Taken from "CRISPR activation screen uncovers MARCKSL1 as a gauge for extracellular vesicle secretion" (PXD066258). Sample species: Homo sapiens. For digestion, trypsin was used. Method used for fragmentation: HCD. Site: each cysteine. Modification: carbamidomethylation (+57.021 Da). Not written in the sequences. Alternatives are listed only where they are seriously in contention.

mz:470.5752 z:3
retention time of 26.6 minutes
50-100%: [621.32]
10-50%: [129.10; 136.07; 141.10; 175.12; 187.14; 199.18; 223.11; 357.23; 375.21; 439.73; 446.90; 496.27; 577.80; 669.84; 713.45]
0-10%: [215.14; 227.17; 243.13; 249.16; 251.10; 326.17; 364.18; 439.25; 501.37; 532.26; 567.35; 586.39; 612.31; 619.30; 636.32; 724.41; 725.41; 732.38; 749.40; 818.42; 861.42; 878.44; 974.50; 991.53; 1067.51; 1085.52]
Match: APSYLEISSMRR
Estimated confidence: 0.99
Theoretical neutral mass: 1408.7133 Da
Precursor mass error: -6.7 ppm
Bonds covered: 9 of 11
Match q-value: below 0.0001
Observed mass: 1408.704 Da
Interpreted peaks: 136.07 immonium Y, 141.10 a2, 175.12 y1, 215.14 LE-CO internal, 223.11 SY-CO internal, 243.13 LE internal, 251.10 SY internal, 364.18 SYL internal, 375.21 y6²⁺, 439.73 y7²⁺, 446.90 y11³⁺, 496.27 y8²⁺, 532.26 y4-NH3, 577.80 y9²⁺, 612.31 y10-H2O²⁺, 619.30 y5-NH3, 621.32 y10²⁺, 636.32 y5, 669.84 y11²⁺, 732.38 y6-NH3, 749.40 y6, 861.42 b8, 878.44 y7, 974.50 y8-NH3, 991.53 y8